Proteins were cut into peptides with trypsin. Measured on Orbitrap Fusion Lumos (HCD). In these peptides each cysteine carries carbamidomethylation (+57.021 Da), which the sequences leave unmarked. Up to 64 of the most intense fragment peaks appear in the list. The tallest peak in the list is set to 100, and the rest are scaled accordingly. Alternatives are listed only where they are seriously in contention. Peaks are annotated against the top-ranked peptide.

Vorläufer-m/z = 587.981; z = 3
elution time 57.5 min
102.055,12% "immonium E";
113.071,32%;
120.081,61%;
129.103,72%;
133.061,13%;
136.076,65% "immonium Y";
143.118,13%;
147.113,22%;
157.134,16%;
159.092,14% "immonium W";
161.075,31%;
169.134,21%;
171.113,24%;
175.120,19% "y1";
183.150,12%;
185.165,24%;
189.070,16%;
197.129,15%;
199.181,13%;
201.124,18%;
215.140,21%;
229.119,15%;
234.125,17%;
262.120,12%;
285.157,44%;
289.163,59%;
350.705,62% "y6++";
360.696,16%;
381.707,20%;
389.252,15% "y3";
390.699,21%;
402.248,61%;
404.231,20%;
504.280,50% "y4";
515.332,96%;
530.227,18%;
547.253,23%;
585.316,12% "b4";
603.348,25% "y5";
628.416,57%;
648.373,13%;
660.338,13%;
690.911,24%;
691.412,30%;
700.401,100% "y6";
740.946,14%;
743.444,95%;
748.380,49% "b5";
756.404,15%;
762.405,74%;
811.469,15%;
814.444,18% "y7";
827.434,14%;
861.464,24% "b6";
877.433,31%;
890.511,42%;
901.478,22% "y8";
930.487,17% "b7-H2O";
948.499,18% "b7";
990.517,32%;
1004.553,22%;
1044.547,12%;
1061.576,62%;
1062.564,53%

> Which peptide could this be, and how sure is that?
LREWYLSNPVDLTR
How sure: very strong
Also possible: none in contention
Further peaks fit a co-eluting peptide: IGNFDIIIGGR/2 at m/z 587.83, with b2 171.113, b3 285.157, y3 289.163, y4 402.248, y5 515.332, b5 547.253, y6 628.416, b6 660.338, y7 743.444, y8 890.511, y9 1004.553, y10 1061.576